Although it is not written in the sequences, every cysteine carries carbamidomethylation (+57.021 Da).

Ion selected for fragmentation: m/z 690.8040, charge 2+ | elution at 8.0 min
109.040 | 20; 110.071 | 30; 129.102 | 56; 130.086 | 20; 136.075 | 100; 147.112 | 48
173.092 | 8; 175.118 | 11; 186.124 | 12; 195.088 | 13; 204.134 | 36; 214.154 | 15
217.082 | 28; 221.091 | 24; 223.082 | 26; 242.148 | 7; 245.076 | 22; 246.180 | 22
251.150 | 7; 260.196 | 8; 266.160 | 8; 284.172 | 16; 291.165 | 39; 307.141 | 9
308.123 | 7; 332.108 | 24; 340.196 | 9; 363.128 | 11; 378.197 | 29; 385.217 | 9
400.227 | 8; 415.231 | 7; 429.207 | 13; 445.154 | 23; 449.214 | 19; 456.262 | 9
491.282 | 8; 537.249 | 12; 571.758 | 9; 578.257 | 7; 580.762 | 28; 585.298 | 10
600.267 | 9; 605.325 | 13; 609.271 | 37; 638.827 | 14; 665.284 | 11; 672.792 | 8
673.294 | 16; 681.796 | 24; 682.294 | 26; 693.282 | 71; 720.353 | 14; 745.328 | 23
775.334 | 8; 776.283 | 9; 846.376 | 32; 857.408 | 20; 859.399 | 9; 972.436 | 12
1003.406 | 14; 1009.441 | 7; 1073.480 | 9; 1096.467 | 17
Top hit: YGSTDHDNLSSGK - 99%
Modifications: none
Theoretical neutral mass: 1379.5953 Da
Mass error: -1.4 ppm
Share of listed intensity explained: 56%
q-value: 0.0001
Labelled peaks: 147.112 = y1, 204.134 = y2, 291.165 = y3, 378.197 = y4, 491.282 = y5, 605.325 = y6, 720.353 = y7, 857.408 = y8, 429.207 = y8++, 972.436 = y9, 1073.480 = y10, 537.249 = y10++, 580.762 = y11++, 609.271 = y12++, 221.091 = b2, 308.123 = b3, 776.283 = b7, 1003.406 = b9, 129.102 = y1-H2O, 130.086 = y1-NH3, 186.124 = y2-H2O, 571.758 = y11-H2O++, 600.267 = y12-H2O++, 681.796 = prec-H2O++, 682.294 = prec-NH3++, 217.082 = internal TD, 110.071 = immonium H, 136.075 = immonium Y

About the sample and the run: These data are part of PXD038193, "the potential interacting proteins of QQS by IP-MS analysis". The sample was prepared from Arabidopsis thaliana. Conditions of this sample: material: anthers; time: flower stage 12-15; genotype: wild type; extract: anti-FLAG immunoprecipitation. Protease used: trypsin. Mass spectrometer LTQ, fragmentation HCD.